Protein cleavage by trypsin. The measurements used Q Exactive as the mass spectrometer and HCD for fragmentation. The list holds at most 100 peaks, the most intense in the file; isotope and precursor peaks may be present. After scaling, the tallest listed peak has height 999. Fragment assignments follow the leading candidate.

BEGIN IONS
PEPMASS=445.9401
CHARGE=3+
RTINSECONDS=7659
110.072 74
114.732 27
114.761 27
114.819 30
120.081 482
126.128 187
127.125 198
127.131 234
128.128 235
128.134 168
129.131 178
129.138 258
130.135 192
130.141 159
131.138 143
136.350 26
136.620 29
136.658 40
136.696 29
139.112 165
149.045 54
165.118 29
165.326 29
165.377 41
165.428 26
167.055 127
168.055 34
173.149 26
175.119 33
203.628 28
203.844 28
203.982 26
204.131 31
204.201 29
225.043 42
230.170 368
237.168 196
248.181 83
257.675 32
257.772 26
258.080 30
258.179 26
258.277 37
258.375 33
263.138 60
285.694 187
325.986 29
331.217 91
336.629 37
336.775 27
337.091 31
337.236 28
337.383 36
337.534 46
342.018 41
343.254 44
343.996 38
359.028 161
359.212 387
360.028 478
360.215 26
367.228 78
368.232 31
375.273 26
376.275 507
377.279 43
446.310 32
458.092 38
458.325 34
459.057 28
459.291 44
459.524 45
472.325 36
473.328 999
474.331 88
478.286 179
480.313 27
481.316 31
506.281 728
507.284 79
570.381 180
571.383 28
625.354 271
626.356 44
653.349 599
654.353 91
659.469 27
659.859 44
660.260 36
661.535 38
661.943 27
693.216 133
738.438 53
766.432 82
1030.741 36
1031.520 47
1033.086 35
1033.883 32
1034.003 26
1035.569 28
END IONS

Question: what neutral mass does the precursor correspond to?
Evaluating 3 × (m/z − 1.00728) gives 1334.798 Da.

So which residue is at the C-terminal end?
Lysine [K].

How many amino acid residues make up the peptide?
Its length is 7 residues.

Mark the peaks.
376.275 y1
473.328 y2
237.168 y2^2
570.381 y3
285.694 y3^2
359.212 b1
506.281 b2
653.349 b3
766.432 b4
331.217 a1
478.286 a2
625.354 a3
738.438 a4
120.081 imm F
230.170 cleaved tag
126.128 reporter ion
127.125 reporter ion
127.131 reporter ion
128.128 reporter ion
128.134 reporter ion
129.131 reporter ion
129.138 reporter ion
130.135 reporter ion
130.141 reporter ion
131.138 reporter ion
360.215 b1 iso1
377.279 y1 iso1
474.331 y2 iso1
507.284 b2 iso1
571.383 y3 iso1
626.356 a3 iso1
654.353 b3 iso1

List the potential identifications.
[+229.1629]-EFFLPPK[+229.1629]
Assignment confidence: 0.95